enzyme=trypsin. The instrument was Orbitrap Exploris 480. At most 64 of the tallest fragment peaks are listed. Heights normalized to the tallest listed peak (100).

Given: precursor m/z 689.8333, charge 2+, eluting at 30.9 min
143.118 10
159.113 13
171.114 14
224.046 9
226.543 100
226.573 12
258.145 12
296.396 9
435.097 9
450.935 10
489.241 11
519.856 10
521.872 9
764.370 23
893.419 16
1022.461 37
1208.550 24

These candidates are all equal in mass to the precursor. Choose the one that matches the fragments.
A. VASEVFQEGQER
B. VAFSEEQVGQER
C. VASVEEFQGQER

VASVEEFQGQER (C). A count of matched b and y ions gives 5 for A, 3 for B and 7 for C.

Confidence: firm
Ion assignments:
* 1022.461 = y8
* 1208.550 = y10
* 764.370 = y6
* 893.419 = y7
* 171.114 = b2
* 258.145 = b3
* 489.241 = y4
* 143.118 = a2